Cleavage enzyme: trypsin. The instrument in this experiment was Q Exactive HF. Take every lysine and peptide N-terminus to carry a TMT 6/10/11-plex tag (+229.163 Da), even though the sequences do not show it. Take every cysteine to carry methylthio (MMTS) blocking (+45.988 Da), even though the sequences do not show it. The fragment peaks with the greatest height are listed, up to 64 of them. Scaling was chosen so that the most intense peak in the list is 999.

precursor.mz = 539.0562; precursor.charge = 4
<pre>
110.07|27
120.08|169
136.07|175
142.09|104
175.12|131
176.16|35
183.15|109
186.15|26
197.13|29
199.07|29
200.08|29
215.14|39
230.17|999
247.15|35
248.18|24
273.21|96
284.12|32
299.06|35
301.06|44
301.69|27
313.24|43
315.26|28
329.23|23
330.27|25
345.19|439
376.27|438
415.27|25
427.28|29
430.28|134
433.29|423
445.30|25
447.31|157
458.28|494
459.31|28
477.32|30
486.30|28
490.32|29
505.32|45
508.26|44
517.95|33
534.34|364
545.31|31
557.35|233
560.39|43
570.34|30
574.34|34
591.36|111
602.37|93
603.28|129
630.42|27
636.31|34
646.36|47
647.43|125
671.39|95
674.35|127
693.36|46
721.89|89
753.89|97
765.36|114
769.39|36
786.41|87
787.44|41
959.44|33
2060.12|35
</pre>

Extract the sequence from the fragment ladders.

The precursor has m/z 539.0562 and charge 4+, which gives a neutral mass of 2152.196 Da.

The y-ion series, read from the C-terminus, with a start of 19.018 (water plus a proton):
y1 376.27: +357.25 = K(+229.16)
y2 433.29: +57.02 = G
y3 534.34: +101.05 = T
y4 647.43: +113.09 = L/I
Step from the final y ion to the whole peptide (MH+): 1505.77 = an unassigned stretch

b series read N-terminus first; origin at a proton (1.007):
b1 345.19: +344.18 = D with the terminal +229.16
b2 458.28: +113.09 = L/I
b3 557.35: +99.07 = V
b4 671.39: +114.04 = N
b5 786.41: +115.02 = D

Between the cleavages of b 786.41 and y 647.43, by the precursor mass: 720.37 = an unassigned stretch

Partial sequence: DLVND[gap 720.37]LTGK. Leu and Ile weigh the same, so both are written L.

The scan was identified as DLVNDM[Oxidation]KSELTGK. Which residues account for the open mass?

Gap 720.37 -> M[Oxidation]K[TMT6plex]SE (720.368)
The peptide's calculated mass is 2152.202 Da.

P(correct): 99%
Identified fragments:
LT-H2O internal	197.13
LT internal	215.14
whole tag	230.17
b(1)	345.19
y(1)	376.27
KS-H2O internal	427.28
a(2)	430.28
y(2)	433.29
KS internal	445.30
b(2)	458.28
y(3)	534.34
b(3)	557.35
KSE internal	574.34
y(7)-NH3^2+	602.37
y(4)	647.43
b(4)	671.39
b(9)^2+	753.89
b(5)-NH3	769.39
b(5)	786.41